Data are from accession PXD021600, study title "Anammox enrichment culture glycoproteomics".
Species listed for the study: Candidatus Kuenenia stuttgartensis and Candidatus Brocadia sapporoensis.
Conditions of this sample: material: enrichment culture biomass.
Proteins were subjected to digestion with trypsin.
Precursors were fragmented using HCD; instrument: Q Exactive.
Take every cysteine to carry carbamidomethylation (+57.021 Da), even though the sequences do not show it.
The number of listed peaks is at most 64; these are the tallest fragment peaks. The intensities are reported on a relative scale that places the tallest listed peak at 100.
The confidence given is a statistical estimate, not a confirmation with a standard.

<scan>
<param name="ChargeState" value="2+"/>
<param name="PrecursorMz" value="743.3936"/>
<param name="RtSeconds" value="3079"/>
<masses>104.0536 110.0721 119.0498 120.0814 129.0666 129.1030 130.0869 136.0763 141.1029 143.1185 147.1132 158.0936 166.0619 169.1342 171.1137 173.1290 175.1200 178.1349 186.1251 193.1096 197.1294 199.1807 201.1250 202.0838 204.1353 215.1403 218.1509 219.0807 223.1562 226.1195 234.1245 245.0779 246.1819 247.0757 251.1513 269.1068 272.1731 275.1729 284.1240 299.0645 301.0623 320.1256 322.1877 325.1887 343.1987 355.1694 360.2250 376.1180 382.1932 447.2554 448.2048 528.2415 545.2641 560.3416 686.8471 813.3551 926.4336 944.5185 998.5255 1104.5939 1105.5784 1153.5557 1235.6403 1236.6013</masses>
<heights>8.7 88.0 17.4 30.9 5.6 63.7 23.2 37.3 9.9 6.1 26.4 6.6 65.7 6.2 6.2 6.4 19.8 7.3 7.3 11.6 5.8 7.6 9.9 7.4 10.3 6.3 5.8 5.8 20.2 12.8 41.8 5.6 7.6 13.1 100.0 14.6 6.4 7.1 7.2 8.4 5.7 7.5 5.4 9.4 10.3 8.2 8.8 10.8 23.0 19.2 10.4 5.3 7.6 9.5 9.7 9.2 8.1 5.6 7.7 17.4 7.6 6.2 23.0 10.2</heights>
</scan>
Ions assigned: 104.0536 [immonium M]; 110.0721 [immonium H]; 129.1030 [y1-H2O]; 130.0869 [y1-NH3]; 147.1132 [y1]; 173.1290 [internal LS-CO]; 201.1250 [internal LS]; 202.0838 [internal SN]; 219.0807 [internal MS]; 223.1562 [a2]; 246.1819 [y2]; 251.1513 [b2]; 269.1068 [internal HM]; 343.1987 [y3-NH3]; 360.2250 [y3]; 382.1932 [b3]; 447.2554 [y4]; 560.3416 [y5]; 686.8471 [y12(2+)]; 813.3551 [b7]; 926.4336 [b8]; 1104.5939 [y10]; 1235.6403 [y11]
Best candidate: IHMSDTQLLSNVK, very strong
Modifications: none | Mass error: +4.7 ppm | Matched intensity: 52% | Backbone bonds with an ion: 9 of 12 | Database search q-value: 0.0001 | Protein's organism: Kuenenia stuttgartiensis